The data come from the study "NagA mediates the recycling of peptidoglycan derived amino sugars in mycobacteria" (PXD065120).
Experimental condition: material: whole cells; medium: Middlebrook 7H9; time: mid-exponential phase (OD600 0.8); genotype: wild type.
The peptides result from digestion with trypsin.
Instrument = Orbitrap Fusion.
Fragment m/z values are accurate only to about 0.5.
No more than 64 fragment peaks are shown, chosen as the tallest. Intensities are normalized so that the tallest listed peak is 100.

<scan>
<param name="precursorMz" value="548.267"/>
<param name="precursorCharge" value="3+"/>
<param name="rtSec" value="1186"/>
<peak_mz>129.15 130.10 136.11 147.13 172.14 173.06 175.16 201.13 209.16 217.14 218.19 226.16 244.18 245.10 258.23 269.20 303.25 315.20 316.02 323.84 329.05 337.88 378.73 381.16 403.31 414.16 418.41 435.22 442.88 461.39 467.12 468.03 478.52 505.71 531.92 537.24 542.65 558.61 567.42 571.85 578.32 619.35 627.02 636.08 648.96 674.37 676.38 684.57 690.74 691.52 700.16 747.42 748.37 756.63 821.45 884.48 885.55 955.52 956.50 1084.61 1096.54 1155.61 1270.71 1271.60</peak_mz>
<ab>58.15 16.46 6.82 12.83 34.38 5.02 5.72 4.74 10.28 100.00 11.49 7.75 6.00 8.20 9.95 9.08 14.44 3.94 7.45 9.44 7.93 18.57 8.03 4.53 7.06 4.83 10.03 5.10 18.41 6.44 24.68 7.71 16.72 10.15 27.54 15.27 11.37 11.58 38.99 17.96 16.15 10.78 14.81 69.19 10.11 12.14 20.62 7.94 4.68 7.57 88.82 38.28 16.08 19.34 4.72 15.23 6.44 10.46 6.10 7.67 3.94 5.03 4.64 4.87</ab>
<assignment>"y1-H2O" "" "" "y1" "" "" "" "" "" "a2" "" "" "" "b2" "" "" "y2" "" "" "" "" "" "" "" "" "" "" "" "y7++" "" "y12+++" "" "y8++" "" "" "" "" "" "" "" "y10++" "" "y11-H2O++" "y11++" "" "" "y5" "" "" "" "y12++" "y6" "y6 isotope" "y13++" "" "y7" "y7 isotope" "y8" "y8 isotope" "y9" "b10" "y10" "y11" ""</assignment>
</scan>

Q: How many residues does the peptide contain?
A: Residues: 14.

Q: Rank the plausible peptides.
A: MIKDAEAHAEEDRK (confidence 99%)

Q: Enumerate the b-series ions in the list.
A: b2 and b10.

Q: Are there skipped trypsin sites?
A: 2 found, after K3 and R13.

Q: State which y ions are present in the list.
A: y1, y2, y5, y6, y7, y8, y9, y10, y11, y12 and y13.